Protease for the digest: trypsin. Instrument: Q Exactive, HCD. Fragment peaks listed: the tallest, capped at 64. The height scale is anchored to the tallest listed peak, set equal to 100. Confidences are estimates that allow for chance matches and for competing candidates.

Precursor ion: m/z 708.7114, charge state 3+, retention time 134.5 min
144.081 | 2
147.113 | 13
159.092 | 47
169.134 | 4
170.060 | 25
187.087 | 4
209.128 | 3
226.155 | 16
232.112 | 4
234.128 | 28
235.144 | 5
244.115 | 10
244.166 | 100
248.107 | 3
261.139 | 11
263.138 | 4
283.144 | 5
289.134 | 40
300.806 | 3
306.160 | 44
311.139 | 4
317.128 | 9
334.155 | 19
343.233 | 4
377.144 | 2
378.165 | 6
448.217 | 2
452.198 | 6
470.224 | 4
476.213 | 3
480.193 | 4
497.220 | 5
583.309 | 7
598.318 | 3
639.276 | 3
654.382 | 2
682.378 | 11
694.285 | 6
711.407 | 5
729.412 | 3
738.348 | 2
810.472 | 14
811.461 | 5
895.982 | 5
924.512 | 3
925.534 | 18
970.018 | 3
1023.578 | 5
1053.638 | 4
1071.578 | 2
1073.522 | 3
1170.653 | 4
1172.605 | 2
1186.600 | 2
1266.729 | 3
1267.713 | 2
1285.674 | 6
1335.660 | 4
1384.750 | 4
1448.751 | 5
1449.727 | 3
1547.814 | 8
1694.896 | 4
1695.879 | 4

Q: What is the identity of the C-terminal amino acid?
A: Lysine, i.e. K.

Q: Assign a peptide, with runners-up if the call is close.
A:
1. WFYVDFGGVKPVGSELVPK (prob. 99%)

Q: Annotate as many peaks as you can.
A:
- 147.113: y1
- 244.166: y2
- 343.233: y3
- 729.412: y7
- 925.534: y9
- 1053.638: y10
- 1266.729: y13
- 895.982: y17^2+
- 334.155: b2
- 497.220: b3
- 226.155: y2-H2O
- 654.382: y6-H2O
- 711.407: y7-H2O
- 810.472: y8-H2O
- 811.461: y8-NH3
- 306.160: a2
- 235.144: YV-CO internal
- 263.138: YV internal
- 283.144: FY-CO internal
- 311.139: FY internal
- 377.144: DFGG internal
- 378.165: YVD internal
- 470.224: PVGSE internal
- 583.309: PVGSEL internal
- 159.092: imm. W

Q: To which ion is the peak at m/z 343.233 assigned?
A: Ion: y3. m/z: 343.233. Corresponds to the last 3 residues (VPK), charge 1+.

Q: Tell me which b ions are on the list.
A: b2 and b3.